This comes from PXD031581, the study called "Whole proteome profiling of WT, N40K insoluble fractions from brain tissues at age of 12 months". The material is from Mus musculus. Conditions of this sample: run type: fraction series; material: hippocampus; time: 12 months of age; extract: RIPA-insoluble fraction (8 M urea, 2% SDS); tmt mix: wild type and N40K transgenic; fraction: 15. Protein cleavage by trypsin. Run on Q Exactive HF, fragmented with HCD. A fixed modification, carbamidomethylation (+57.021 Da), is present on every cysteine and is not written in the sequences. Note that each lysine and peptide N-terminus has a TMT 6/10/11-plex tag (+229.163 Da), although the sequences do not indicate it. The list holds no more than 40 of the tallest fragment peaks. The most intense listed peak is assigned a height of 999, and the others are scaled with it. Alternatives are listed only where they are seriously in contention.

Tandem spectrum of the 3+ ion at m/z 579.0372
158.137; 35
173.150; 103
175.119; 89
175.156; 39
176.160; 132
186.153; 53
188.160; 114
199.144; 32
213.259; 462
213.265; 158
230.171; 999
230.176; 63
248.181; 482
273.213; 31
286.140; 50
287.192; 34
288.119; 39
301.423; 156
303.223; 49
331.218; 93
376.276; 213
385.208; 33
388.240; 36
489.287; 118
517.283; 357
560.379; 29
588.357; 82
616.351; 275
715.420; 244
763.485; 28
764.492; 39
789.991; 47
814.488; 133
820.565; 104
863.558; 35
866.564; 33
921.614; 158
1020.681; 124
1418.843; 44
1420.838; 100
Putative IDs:
1. TGEVVVTSKK: high, 99%
Calculated mass: 1734.0860 Da | Error: +2.2 ppm | Backbone bonds with an ion: 8 of 9 | Protein match: SRC kinase signaling inhibitor 1 (Srcin1, Q9QWI6) | Position in protein: 1091-1100 | Species: Mus musculus | Order not shown by the fragments: S8-K9
Fragment matches:
158.137; 35 ?
173.150; 103 ?
175.119; 89 ?
175.156; 39 ?
176.160; 132 ?
186.153; 53 ?
188.160; 114 ?
199.144; 32 ?
213.259; 462 ?
213.265; 158 ?
230.171; 999 tag ion
230.176; 63 ?
248.181; 482 ?
273.213; 31 ?
286.140; 50 internal GEV
287.192; 34 ?
288.119; 39 ?
301.423; 156 ?
303.223; 49 a_1
331.218; 93 b_1
376.276; 213 y_1
385.208; 33 internal GEVV
388.240; 36 b_2
489.287; 118 a_3
517.283; 357 b_3
560.379; 29 y_6++
588.357; 82 a_4
616.351; 275 b_4
715.420; 244 b_5
763.485; 28 ?
764.492; 39 ?
789.991; 47 ?
814.488; 133 b_6
820.565; 104 y_3
863.558; 35 ?
866.564; 33 ?
921.614; 158 y_4
1020.681; 124 y_5
1418.843; 44 ?
1420.838; 100 ?